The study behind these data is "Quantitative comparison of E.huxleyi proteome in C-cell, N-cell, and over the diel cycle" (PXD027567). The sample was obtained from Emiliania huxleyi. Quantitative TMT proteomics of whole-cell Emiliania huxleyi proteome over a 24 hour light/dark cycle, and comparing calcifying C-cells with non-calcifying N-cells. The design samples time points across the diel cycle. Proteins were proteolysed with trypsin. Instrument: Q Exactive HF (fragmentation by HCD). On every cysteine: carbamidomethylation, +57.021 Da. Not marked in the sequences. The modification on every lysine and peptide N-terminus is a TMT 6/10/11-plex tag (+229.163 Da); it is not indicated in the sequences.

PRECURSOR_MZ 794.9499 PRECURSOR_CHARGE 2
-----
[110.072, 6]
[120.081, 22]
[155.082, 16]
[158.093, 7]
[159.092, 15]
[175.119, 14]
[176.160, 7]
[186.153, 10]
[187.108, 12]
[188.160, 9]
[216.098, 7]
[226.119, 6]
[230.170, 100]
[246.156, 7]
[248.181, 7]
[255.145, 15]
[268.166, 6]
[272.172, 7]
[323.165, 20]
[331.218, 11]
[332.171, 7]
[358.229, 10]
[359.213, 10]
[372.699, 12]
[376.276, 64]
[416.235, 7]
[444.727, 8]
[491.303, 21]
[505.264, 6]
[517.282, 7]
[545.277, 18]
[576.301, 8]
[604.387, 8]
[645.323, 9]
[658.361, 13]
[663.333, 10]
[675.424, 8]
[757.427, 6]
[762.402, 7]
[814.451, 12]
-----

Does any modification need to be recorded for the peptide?
No, none to report.

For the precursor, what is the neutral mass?
With 1.00728 as the proton mass, (m/z − 1.00728) × 2 = 1587.885 Da.

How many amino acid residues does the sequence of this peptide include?
13 amino acid residues.

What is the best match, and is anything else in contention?
EGELVGFAATLPR, probability 99%

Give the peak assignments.
175.119 [y1], 272.172 [y2], 359.213 [b1], 416.235 [b2], 545.277 [b3], 658.361 [b4], 757.427 [b5], 814.451 [b6], 158.093 [y1-NH3], 255.145 [y2-NH3], 331.218 [a1], 517.282 [a3], 120.081 [Imm-F], 230.170 [whole tag]
Probably co-isolated: GAM[Oxidation]ASVSGASDAVLQDALDK [z=3] - 358.229 [b2], 376.276 [y1], 491.303 [y2], 505.264 [b3], 576.301 [b4], 604.387 [y3], 663.333 [b5], 675.424 [y4], 762.402 [b6]